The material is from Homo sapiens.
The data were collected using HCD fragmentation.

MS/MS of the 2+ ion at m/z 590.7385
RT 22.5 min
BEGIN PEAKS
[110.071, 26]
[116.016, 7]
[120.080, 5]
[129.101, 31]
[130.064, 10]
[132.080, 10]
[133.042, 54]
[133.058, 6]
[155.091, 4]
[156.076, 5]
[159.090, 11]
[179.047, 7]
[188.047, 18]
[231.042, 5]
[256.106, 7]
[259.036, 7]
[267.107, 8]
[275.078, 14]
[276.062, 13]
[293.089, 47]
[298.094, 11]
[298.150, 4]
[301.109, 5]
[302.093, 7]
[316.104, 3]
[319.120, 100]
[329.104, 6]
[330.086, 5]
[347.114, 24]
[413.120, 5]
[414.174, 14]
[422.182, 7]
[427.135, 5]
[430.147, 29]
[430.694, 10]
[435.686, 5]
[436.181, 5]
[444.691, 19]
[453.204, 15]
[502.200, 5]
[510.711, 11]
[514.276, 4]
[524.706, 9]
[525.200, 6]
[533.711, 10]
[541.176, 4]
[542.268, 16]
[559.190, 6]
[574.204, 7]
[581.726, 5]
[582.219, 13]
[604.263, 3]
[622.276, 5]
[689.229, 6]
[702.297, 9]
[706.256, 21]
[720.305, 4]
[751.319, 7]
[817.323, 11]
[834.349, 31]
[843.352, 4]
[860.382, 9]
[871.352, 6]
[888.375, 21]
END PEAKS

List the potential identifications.
C[+57.0215]WKFEHC[+57.0215]N
Confidence in the match: 99%
Lower-ranked matches: none found

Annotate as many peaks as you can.
133.058 y1
293.089 y2
430.147 y3
559.190 y4
706.256 y5
834.349 y6
347.114 b2
622.276 b4
751.319 b5
888.375 b6
444.691 b6²⁺
524.706 b7²⁺
275.078 y2-H2O
276.062 y2-NH3
413.120 y3-NH3
541.176 y4-H2O
689.229 y5-NH3
817.323 y6-NH3
502.200 y7-NH3²⁺
329.104 b2-H2O
604.263 b4-H2O
871.352 b6-NH3
435.686 b6-H2O²⁺
436.181 b6-NH3²⁺
133.042 a1
319.120 a2
860.382 a6
581.726 prec-H2O²⁺
582.219 prec-NH3²⁺
267.107 internal-EH
298.094 internal-HC[+57.0215]
414.174 internal-FEH
427.135 internal-EHC[+57.0215]
542.268 internal-KFEH
574.204 internal-FEHC[+57.0215]
110.071 imm(H)
120.080 imm(F)
159.090 imm(W)

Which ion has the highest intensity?
Identity of m/z 319.120: a2 - the first 2 residues (CW), charge 1+, minus CO.

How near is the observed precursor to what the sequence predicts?
Since the calculated m/z is 590.7368, the error works out to +2.9 ppm.

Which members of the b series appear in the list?
b2, b4, b5, b6 and b7.

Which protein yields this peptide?
CD59 glycoprotein (CD59, P13987), residues 64 to 71.